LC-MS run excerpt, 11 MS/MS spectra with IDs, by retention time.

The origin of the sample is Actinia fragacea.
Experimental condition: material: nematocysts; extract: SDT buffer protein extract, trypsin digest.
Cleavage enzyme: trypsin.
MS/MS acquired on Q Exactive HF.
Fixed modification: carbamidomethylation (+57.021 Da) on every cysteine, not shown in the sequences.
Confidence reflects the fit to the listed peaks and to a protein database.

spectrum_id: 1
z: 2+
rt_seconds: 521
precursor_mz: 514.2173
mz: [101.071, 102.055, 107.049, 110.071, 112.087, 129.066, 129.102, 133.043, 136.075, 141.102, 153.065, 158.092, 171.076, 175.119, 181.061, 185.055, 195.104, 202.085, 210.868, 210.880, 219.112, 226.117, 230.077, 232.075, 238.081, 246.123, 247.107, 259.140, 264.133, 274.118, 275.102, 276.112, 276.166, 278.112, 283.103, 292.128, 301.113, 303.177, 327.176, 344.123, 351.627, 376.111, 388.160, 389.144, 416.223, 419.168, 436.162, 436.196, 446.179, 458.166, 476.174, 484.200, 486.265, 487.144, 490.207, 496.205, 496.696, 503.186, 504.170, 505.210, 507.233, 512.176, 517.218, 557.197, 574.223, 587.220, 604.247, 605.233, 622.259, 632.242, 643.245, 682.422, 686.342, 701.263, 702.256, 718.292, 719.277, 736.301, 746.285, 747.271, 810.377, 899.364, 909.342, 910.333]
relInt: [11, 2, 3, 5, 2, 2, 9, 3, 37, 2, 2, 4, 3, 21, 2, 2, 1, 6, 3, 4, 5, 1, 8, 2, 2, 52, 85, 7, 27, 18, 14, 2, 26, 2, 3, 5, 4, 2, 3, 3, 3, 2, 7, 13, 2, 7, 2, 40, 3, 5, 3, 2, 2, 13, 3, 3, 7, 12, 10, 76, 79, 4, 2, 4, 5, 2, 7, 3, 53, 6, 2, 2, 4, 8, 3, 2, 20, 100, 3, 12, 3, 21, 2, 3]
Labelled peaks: y(1) +R 175.119 | y(2) +T 276.166 | y(3) +C 436.196 | y(4) +A 507.233 | y(5) +D 622.259 | y(6) +N 736.301 | y(7) +Y 899.364 | b(2) +QY 292.128 | y(1)-NH3 158.092 | y(2)-NH3 259.140 | y(3)-NH3 419.168 | y(4)-NH3 490.207 | y(5)-H2O 604.247 | y(5)-NH3 605.233 | y(6)-H2O 718.292 | y(6)-NH3 719.277 | b(2)-H2O 274.118 | b(2)-NH3 275.102 | b(3)-H2O 388.160 | b(3)-NH3 389.144 | b(4)-H2O 503.186 | b(4)-NH3 504.170 | b(5)-H2O 574.223 | a(1) 101.071 | a(2) 264.133 | parent-H2O^2 505.210 | internal-ND 230.077 | internal-AC 232.075 | internal-YN 278.112 | internal-NDA 301.113 | immonium R-NH3 112.087 | immonium C(cam) 133.043 | immonium Y 136.075
Call: QYNDACTR, 99%
Calculated monoisotopic mass: 1026.4189 Da; Residues whose order the peaks leave open: none

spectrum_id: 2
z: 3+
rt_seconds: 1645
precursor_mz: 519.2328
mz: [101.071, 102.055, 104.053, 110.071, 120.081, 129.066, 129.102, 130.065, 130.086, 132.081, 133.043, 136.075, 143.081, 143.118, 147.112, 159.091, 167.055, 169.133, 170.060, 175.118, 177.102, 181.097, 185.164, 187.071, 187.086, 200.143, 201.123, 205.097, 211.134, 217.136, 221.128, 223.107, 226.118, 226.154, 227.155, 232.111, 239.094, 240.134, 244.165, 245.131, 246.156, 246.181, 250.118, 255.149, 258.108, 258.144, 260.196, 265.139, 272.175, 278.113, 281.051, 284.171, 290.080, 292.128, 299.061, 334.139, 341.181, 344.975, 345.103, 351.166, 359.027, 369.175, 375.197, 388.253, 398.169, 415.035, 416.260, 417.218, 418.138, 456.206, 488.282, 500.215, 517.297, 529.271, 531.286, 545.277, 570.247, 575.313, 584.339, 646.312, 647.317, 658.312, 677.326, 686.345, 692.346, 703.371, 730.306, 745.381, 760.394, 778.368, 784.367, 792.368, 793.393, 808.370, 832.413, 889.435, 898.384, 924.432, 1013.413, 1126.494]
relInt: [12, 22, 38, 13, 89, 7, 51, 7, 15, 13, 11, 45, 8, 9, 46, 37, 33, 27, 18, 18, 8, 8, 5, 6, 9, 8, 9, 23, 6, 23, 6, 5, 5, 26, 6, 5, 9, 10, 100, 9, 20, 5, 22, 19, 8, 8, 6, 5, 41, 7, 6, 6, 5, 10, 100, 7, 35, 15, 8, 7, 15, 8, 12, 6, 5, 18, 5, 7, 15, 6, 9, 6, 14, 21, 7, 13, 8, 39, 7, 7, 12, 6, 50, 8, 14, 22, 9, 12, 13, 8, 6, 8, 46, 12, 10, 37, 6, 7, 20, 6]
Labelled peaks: y(1) +K 147.112 | y(2) +L 260.196 | y(3) +Q 388.253 | y(4) +E 517.297 | y(5) +C 677.326 | y(6) +M 808.370 | b(2) +EK 258.144 | y(1)-H2O 129.102 | y(1)-NH3 130.086 | b(2)-H2O 240.134 | b(3)-H2O 369.175 | b(4)-H2O 500.215 | b(6)-H2O 730.306 | a(1) 102.055 | immonium Q 101.071 | immonium M 104.053 | immonium C(cam) 133.043
Call: EKEMETMCEQLK, 90%
Calculated monoisotopic mass: 1554.6728 Da; Residues whose order the peaks leave open: E1-K2, E3-T6
Probable second peptide in the scan: FGEQSLEAR (2+, m/z 518.76): y(1) 175.118 | b(2) 205.097 | y(2) 246.156 | b(3) 334.139 | y(3) 375.197 | y(4) 488.282 | y(5) 575.313 | y(6) 703.371 | y(7) 832.413 | y(8) 889.435

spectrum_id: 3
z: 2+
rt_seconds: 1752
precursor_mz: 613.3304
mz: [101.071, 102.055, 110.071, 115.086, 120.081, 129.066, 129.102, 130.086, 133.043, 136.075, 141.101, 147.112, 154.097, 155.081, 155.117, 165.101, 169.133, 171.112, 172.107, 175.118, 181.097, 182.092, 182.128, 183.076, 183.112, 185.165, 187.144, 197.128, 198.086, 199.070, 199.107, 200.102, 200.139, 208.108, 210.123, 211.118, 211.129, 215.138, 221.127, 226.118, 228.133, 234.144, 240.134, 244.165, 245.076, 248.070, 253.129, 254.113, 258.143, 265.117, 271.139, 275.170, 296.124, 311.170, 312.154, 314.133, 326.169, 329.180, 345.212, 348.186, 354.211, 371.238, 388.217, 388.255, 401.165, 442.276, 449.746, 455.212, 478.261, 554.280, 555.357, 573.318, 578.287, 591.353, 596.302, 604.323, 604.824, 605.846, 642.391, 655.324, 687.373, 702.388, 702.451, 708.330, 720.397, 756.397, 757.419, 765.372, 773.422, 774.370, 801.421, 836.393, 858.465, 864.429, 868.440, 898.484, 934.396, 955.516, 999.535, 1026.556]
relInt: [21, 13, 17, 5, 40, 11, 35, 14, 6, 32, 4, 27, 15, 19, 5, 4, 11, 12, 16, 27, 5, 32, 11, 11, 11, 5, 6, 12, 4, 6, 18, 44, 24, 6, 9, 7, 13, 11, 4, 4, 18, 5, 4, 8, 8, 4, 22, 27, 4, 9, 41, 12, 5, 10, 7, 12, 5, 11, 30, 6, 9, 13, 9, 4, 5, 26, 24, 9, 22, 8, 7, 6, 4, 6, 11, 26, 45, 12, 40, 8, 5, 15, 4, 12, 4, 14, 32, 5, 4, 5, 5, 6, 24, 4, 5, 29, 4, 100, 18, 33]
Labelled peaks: y(1) +R 175.118 | y(3) +PV 371.238 | y(4) +A 442.276 | y(5) +I 555.357 | y(6) +S 642.391 | y(7) +D 757.419 | y(8) +T 858.465 | y(9) +P 955.516 | y(9)^2 478.261 | y(10) +A 1026.556 | b(2) +QA 200.102 | b(3) +A 271.139 | y(3)-NH3 354.211 | b(2)-H2O 182.092 | b(2)-NH3 183.076 | b(3)-H2O 253.129 | b(3)-NH3 254.113 | a(1) 101.071 | a(2) 172.107 | parent-H2O^2 604.323 | internal-PV-CO 169.133 | internal-PT-CO 171.112 | internal-PT-H2O 181.097 | internal-PV 197.128 | internal-PT 199.107 | internal-AAP 240.134 | internal-PTD-H2O 296.124 | internal-PTD 314.133 | internal-PTDS 401.165
Call: QAAPTDSIAPVR, 99%
Calculated monoisotopic mass: 1224.6463 Da; Residues whose order the peaks leave open: Q1-A2, P10-V11

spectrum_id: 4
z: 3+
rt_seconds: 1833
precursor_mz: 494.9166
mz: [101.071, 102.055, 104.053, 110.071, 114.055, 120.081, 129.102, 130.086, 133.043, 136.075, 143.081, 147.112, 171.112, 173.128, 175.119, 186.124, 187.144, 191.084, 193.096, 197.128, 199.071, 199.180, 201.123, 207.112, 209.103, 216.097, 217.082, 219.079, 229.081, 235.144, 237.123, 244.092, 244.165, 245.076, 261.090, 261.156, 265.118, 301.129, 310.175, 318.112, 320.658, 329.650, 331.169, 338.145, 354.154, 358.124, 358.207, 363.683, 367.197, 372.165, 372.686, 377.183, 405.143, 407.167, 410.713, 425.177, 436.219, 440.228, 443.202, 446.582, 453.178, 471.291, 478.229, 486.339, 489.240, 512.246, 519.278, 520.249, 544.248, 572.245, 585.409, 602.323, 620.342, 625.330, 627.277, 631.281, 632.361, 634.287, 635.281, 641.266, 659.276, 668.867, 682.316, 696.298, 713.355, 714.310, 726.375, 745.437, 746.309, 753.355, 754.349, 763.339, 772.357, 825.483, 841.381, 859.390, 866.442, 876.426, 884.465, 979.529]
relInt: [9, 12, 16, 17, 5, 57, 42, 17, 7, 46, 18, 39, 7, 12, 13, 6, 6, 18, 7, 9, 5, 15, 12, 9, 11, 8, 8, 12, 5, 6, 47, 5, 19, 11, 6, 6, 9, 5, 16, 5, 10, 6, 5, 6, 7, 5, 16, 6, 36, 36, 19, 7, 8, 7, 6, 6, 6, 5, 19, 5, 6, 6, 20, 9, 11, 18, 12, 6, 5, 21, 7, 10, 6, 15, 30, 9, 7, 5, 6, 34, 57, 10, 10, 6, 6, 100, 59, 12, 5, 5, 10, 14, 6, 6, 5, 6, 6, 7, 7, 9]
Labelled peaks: y(1) +K 147.112 | y(2) +N 261.156 | y(4) +NN 489.240 | y(5) +I 602.323 | y(12)^2 713.355 | b(2) +GK 186.124 | b(6) 682.316 | b(7) +A 753.355 | b(7)^2 377.183 | y(1)-H2O 129.102 | y(1)-NH3 130.086 | immonium Q 101.071 | immonium F 120.081 | immonium Y 136.075
Call: GKYDFAAQINNNK, 99%
Calculated monoisotopic mass: 1481.7263 Da; Residues whose order the peaks leave open: Y3-A6

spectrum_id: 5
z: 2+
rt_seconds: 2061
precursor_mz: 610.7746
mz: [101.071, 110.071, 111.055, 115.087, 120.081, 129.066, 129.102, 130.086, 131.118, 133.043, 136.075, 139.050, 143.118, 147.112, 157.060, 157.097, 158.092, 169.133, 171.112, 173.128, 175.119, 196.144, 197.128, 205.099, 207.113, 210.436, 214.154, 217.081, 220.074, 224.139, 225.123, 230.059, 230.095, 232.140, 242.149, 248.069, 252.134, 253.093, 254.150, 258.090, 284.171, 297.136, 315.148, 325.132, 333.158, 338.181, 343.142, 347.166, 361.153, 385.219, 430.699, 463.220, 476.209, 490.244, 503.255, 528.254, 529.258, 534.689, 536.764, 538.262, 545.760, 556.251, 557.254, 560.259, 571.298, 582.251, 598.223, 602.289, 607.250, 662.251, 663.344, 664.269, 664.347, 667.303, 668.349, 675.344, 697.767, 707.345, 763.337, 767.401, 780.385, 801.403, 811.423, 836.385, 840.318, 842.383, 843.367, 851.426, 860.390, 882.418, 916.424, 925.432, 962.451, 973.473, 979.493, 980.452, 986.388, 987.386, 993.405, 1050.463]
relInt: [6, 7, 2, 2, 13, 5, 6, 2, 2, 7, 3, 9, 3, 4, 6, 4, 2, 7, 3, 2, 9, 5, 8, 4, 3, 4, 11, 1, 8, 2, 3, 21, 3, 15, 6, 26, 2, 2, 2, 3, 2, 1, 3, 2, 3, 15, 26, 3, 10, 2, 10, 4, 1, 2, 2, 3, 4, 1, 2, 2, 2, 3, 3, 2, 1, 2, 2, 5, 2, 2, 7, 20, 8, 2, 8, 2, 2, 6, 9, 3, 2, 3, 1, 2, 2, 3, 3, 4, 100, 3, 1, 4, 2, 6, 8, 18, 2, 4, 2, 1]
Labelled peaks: y(1) +R 175.119 | y(2) +G 232.140 | y(3) +D 347.166 | y(4) +E 476.209 | y(5) +M 607.250 | y(6) +G 664.269 | y(7) +V 763.337 | y(8) +P 860.390 | y(8)^2 430.699 | y(9) +I 973.473 | b(2) +CS 248.069 | b(3) +I 361.153 | y(1)-NH3 158.092 | y(8)-H2O 842.383 | y(8)-NH3 843.367 | b(2)-H2O 230.059 | b(3)-H2O 343.142 | a(1) 133.043 | a(2) 220.074 | a(3) 333.158 | internal-VG-CO 129.102 | internal-VG 157.097 | internal-PV-CO 169.133 | internal-PV 197.128 | internal-PVG 254.150
Call: CSIPVGMEDGR, 99%
Calculated monoisotopic mass: 1219.5325 Da; Residues whose order the peaks leave open: C1-S2

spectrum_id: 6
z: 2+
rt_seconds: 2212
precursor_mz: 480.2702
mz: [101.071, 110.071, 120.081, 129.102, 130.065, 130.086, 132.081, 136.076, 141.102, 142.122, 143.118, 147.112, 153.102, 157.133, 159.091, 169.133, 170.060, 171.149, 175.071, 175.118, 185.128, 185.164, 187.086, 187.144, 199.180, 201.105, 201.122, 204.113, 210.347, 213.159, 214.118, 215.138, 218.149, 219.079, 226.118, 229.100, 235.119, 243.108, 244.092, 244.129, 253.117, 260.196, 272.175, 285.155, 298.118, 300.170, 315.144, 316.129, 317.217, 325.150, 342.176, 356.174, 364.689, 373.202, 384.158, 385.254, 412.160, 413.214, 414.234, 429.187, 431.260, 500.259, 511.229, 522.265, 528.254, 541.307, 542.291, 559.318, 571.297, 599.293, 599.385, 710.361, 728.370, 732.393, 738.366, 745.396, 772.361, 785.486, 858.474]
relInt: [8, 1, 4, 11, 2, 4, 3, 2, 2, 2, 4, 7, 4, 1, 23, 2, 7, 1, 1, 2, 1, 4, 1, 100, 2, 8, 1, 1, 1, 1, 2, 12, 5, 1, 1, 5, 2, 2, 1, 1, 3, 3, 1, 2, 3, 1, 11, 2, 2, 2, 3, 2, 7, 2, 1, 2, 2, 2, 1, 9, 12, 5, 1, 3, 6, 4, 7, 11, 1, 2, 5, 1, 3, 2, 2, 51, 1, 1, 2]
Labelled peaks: y(1) +K 147.112 | y(2) +A 218.149 | y(3) +V 317.217 | y(4) +N 431.260 | y(5) +Q 559.318 | y(6) +W 745.396 | y(6)^2 373.202 | y(7) +I 858.474 | b(2) +TI 215.138 | y(1)-H2O 129.102 | y(1)-NH3 130.086 | y(2)-NH3 201.122 | y(4)-NH3 414.234 | y(5)-NH3 542.291 | y(6)-NH3 728.370 | y(6)-NH3^2 364.689 | a(2) 187.144 | internal-NV 214.118 | internal-QN 243.108 | internal-IW-CO 272.175 | internal-NVA 285.155 | internal-IW 300.170 | internal-WQ 315.144 | internal-QNV 342.176 | internal-QNVA 413.214 | internal-WQN 429.187 | internal-WQNV 528.254 | immonium Q 101.071 | immonium W 159.091
Call: TIWQNVAK, 99%
Calculated monoisotopic mass: 958.5236 Da; Residues whose order the peaks leave open: none

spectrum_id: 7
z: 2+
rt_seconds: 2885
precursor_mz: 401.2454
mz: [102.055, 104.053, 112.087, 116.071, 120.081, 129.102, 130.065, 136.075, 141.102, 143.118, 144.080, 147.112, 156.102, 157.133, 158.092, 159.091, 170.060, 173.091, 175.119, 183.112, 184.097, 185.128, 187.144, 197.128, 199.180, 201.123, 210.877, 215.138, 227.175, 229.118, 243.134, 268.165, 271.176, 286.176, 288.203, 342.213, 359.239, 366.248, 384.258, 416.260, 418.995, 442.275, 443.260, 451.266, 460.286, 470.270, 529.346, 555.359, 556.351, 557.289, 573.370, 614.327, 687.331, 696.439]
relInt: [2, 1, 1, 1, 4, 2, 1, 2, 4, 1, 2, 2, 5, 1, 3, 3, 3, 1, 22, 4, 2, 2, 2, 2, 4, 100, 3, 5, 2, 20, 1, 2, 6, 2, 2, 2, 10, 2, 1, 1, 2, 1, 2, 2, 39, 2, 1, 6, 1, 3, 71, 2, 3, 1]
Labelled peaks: y(1) +R 175.119 | y(2) +I 288.203 | y(3) +A 359.239 | y(4) +T 460.286 | y(5) +L 573.370 | b(2) +DI 229.118 | y(1)-NH3 158.092 | y(2)-NH3 271.176 | y(3)-NH3 342.213 | y(4)-H2O 442.275 | y(4)-NH3 443.260 | y(5)-H2O 555.359 | a(2) 201.123 | internal-AI-CO 157.133 | internal-TA 173.091 | internal-AI 185.128 | internal-LT-CO 187.144 | internal-LT-H2O 197.128 | internal-IL-CO 199.180 | internal-LT 215.138 | internal-IL 227.175 | internal-LTA-H2O 268.165 | internal-LTA 286.176 | immonium R-NH3 112.087
Call: DILTAIR, 95%
Calculated monoisotopic mass: 800.4756 Da; Residues whose order the peaks leave open: D1-I2

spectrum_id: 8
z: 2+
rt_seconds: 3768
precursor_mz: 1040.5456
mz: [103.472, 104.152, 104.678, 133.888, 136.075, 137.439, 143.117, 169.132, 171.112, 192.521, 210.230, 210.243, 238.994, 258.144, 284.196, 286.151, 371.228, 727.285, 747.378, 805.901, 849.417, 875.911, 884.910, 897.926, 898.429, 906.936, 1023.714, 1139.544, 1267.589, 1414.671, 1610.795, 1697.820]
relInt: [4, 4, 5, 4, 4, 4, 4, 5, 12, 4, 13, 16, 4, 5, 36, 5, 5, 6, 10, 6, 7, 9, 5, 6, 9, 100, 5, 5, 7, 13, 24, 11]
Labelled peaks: y(6) 747.378 | y(9) +QTY 1139.544 | y(11) +FQ 1414.671 | y(13) +PV 1610.795 | y(13)^2 805.901 | y(14) +S 1697.820 | y(14)^2 849.417 | b(2) +AV 171.112 | b(3) +L 284.196 | y(3)-NH3 371.228 | a(2) 143.117 | immonium Y 136.075
Call: AVLVSPVFQQTYAQCQLK, 90%
Calculated monoisotopic mass: 2079.0823 Da; Residues whose order the peaks leave open: A1-V2, P6-V7, F8-Q9, Q10-Y12, A13-K18

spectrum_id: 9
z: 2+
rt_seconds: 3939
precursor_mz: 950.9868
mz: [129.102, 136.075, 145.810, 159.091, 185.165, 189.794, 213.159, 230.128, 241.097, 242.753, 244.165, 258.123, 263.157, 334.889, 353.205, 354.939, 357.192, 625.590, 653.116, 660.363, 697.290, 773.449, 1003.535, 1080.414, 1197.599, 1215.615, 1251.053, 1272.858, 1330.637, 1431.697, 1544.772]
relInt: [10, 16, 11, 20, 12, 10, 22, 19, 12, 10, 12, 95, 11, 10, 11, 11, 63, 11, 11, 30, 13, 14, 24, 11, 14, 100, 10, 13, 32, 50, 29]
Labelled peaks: y(8) 660.363 | y(9) +L 773.449 | y(11) +ET 1003.535 | y(13) +PD 1215.615 | y(14) +D 1330.637 | y(15) +T 1431.697 | y(16) +L 1544.772 | b(2) +WA 258.123 | b(3) +V 357.192 | y(1)-H2O 129.102 | y(13)-H2O 1197.599 | a(2) 230.128 | internal-VL-CO 185.165 | internal-VL 213.159 | immonium W 159.091
Call: WAVLTDPDETLGASGAGIK, 90%
Calculated monoisotopic mass: 1899.9578 Da; Residues whose order the peaks leave open: W1-A2, P7-D8, E9-T10, G12-K19

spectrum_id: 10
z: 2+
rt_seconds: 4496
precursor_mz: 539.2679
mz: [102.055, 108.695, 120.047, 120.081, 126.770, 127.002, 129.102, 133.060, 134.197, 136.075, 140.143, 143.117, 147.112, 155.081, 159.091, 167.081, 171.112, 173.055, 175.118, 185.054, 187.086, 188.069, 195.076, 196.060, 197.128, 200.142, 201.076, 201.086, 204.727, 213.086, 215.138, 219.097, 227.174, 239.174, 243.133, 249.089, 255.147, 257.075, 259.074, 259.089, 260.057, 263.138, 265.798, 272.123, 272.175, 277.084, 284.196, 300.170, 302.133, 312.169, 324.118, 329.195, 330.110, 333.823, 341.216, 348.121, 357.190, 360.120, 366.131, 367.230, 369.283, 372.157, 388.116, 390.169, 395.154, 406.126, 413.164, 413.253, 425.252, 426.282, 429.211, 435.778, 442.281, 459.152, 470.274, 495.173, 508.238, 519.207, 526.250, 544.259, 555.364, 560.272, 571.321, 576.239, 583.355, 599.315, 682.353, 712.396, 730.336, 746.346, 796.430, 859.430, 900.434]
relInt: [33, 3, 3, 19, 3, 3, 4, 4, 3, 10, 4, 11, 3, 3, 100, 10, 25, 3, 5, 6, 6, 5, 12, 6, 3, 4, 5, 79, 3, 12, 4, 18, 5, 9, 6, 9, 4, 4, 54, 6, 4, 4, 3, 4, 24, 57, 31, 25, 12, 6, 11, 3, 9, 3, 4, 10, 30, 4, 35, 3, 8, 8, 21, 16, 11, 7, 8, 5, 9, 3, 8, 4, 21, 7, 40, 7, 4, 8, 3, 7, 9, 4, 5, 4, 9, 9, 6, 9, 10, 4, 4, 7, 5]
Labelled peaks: y(2) +EA 219.097 | y(3) +M(+15.99) 366.131 | y(4) +E 495.173 | b(2) +LG 171.112 | b(3) +L 284.196 | b(4) +W 470.274 | b(5) +L 583.355 | b(6) +E 712.396 | b(7) +M(+15.99) 859.430 | y(2)-H2O 201.086 | y(3)-CH4SO 302.133 | y(3)-H2O 348.121 | y(5)-CH4SO 544.259 | y(6)-CH4SO 730.336 | a(2) 143.117 | a(4) 442.281 | a(5) 555.364 | internal-GLW 357.190 | internal-LEM(+15.99)-H2O 372.157 | internal-EM(+15.99)E-H2O 388.116 | internal-LEM(+15.99) 390.169 | internal-EM(+15.99)E 406.126 | internal-LWL 413.253 | internal-WLE 429.211 | internal-LEM(+15.99)E 519.207 | immonium E 102.055 | immonium W 159.091
Call: LGLWLEM(+15.99)EA, 99%
Calculated monoisotopic mass: 1076.5212 Da; Residues whose order the peaks leave open: L1-G2, E8-A9

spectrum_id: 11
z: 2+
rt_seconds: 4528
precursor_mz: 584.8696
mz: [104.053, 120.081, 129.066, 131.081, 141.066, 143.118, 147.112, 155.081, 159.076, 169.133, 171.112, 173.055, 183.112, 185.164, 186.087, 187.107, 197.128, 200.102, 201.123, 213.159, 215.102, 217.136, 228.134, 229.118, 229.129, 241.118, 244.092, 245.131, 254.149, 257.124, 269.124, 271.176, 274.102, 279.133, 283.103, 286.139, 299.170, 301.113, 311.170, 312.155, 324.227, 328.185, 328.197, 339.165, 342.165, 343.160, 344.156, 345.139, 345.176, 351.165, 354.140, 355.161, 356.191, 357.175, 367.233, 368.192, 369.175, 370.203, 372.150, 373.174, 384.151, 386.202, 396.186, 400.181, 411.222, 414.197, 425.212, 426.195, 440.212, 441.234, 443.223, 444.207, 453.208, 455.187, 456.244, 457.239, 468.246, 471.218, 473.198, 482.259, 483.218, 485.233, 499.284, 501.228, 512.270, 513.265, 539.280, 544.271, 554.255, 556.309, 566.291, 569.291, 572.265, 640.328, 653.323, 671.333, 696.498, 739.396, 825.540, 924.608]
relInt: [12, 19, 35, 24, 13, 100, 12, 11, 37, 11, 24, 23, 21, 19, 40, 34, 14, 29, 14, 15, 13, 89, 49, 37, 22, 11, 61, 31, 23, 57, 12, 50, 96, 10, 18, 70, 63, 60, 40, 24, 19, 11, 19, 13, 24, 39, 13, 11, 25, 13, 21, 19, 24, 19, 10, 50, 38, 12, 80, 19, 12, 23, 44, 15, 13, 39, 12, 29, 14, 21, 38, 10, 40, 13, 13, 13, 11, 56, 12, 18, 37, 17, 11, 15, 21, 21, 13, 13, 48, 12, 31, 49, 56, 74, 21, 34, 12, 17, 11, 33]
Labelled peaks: y(1) +K 147.112 | y(6) 696.498 | y(7) +E 825.540 | y(8) +V 924.608 | b(2) +MI 245.131 | a(2) 217.136 | immonium M 104.053
Call: MIVEIPLLIK, 90%
Calculated monoisotopic mass: 1167.7301 Da; Residues whose order the peaks leave open: M1-I2, I5-I9